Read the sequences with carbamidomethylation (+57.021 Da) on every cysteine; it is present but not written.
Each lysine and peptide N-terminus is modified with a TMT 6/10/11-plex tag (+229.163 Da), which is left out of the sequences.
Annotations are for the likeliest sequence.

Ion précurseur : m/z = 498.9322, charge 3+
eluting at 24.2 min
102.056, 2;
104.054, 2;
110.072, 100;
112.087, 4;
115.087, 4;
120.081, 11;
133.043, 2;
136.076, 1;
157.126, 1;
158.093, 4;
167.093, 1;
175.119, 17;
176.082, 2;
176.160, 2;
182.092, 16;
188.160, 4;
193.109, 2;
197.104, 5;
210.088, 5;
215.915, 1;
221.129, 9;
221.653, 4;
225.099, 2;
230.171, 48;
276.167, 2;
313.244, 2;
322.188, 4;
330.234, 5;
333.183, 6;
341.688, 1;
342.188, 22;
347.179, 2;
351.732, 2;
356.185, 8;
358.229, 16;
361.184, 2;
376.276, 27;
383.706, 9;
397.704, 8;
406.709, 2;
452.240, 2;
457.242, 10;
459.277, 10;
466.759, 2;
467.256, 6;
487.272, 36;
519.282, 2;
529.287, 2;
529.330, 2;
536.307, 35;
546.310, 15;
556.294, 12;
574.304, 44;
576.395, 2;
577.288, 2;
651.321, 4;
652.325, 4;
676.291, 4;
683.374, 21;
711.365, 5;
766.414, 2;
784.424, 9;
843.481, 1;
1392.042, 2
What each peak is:
110.07 → Imm-H
230.17 → whole tag
574.30 → b3
487.27 → b2
536.31 → y2
376.28 → y1
342.19 → y3(2+)
683.37 → y3
358.23 → b1
546.31 → a3
556.29 → b3-H2O
120.08 → Imm-F
459.28 → a2
784.42 → y4
383.71 → y4-H2O(2+)
397.70 → b5-H2O(2+)
356.19 → b4(2+)
711.37 → b4
197.10 → int. SH-CO
330.23 → a1
406.71 → b5(2+)
225.10 → int. SH
102.06 → Imm-E
347.18 → b4-H2O(2+)
452.24 → y5-H2O(2+)
519.28 → y2-NH3
766.41 → y4-H2O
133.04 → Imm-C(cam)
Best hit: QESHTFCK
Estimated confidence: firm
Precursor error: +3.0 ppm
Explained intensity: 77%
Bonds covered: 7 of 7
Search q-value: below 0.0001
Protein's organism: Mus musculus
Measured neutral mass: 1493.775 Da
Order not shown by the fragments: none

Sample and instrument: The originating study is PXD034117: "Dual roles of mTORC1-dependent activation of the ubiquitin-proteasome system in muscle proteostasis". The biological material was derived from Mus musculus. Conditions of this sample: material: skeletal muscle. Enzyme used for proteolysis: trypsin. Recorded on Q Exactive HF.